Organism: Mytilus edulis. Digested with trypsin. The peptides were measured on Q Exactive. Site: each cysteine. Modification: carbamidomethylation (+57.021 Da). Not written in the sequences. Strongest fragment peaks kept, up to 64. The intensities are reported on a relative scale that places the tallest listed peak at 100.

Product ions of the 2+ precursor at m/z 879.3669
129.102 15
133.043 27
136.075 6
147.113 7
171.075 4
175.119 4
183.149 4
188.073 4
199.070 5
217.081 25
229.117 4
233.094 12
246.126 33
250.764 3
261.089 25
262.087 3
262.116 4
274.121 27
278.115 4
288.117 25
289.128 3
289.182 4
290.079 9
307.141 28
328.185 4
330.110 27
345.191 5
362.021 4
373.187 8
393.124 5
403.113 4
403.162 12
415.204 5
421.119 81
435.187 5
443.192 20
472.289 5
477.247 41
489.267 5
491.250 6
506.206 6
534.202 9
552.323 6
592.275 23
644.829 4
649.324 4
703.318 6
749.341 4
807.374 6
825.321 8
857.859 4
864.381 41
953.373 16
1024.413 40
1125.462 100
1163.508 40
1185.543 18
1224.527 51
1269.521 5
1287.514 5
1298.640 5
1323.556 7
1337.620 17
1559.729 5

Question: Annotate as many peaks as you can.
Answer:
ion	m/z
y1+	147.113
y2+	307.141
y4+	477.247
y5+	592.275
y7+	807.374
y8+	864.381
y9+	1024.413
y10+	1125.462
y11+	1224.527
y12+	1337.620
b2+	261.089
b3+	421.119
b4+	534.202
y1-H2O+	129.102
b3-H2O+	403.113
a2+	233.094
a3+	393.124
a4+	506.206
int CL-CO	246.126
int CL	274.121
int EC	290.079
int CLV	373.187
int ECL	403.162
immonium C(cam)	133.043

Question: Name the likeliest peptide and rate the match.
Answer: MECLVTCGSQDGLCK, probability 0.99

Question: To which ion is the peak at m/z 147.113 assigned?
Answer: The annotation at m/z 147.113 is y1+, which stands for the last residue (K), charge 1+.

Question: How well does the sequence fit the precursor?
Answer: Theory gives m/z 879.3699; the error is then -3.4 ppm.

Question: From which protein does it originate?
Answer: Kynurenine/alpha-aminoadipate aminotransferase, mitochondrial (MEDL_25957, A0A8S3RZ12), residues 109 to 123.

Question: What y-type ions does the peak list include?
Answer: y1, y2, y4, y5, y7, y8, y9, y10, y11 and y12.